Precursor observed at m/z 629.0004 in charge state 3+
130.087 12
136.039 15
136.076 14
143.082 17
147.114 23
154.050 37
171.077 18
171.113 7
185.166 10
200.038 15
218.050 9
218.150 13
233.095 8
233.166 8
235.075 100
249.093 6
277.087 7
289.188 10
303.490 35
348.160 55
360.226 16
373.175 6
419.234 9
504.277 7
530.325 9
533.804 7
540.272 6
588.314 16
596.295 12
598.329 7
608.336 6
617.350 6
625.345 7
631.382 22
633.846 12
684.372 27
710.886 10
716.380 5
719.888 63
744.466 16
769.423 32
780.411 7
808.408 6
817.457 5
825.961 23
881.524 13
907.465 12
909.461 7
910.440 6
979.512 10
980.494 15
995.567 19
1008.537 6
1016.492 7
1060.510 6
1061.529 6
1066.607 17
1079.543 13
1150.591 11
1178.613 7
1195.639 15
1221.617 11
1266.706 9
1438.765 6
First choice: SM[+15.9949]LVATAEANHLTAVAAAK, very strong
Mods: oxidation on M2 | Monoisotopic mass: 1883.9775 Da | Precursor mass error: +1.0 ppm | Share of listed intensity explained: 60% | Backbone bonds with an ion: 15 of 18 | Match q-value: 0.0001 | Residues whose order the peaks leave open: S1-M2, T13-V15
Peak labels: y1 (147.114), y2 (218.150), y3 (289.188), y4 (360.226), y7 (631.382), y8 (744.466), y9 (881.524), y10 (995.567), y11 (1066.607), y11++ (533.804), y12 (1195.639), y12++ (598.329), y13++ (633.846), y14++ (684.372), y15 (1438.765), y15++ (719.888), y16++ (769.423), y17++ (825.961), b2 (235.075), b3 (348.160), y1-NH3 (130.087), y12-NH3 (1178.613), y15-H2O++ (710.886), y17-NH3++ (817.457), b2-CH4SO (171.077), int. AA (143.082), int. VA (171.113), int. ATAE (373.175)

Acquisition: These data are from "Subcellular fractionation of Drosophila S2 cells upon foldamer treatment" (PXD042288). Sample from Drosophila melanogaster. Sample details: material: cultured cells; medium: Schneider's Drosophila medium; time: 48 h. The peptides result from digestion with trypsin. Acquisition: HCD on Q Exactive HF.